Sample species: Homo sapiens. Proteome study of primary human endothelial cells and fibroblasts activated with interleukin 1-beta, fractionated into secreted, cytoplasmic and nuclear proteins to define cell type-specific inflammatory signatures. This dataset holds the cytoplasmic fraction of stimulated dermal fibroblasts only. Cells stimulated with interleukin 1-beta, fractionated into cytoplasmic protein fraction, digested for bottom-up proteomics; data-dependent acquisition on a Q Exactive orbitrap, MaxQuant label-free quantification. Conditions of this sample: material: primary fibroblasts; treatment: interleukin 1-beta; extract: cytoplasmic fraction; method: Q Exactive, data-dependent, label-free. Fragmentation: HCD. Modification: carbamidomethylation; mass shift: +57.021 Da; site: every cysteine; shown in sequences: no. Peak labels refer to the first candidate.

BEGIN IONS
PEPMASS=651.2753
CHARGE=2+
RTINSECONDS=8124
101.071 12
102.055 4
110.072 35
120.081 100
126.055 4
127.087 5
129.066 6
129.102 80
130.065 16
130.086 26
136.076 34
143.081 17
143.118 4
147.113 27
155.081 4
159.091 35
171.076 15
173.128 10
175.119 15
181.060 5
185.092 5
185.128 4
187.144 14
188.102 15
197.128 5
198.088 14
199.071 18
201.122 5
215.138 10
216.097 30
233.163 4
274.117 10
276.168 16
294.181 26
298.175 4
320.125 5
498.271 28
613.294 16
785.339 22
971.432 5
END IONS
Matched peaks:
147.113,y1 +K
294.181,y2 +F
498.271,y4 +GF
613.294,y5 +N[Deamidated]
785.339,y7 +GD
971.432,y8 +W
216.097,b2 +NT
129.102,y1-H2O
130.086,y1-NH3
276.168,y2-H2O
198.088,b2-H2O
199.071,b2-NH3
188.102,a2
320.125,N[Deamidated]GF internal
120.081,Imm-F
159.091,Imm-W
Proposed peptide: NTDWGDN[Deamidated]GFFK - high, 99%
Modifications: deamidation on N7
Chemical formula: C59H76N14O20
Calculated mass: 1300.5360 Da
Precursor mass error: +0.0 ppm
Share of listed intensity explained: 65%
Cleavages seen: 7 of 10
Protein: Cathepsin B (CTSB, P07858)
Protein positions: 301-311
Protein's organism: Homo sapiens
Order taken from the database: N1-T2, G5-D6, G8-F9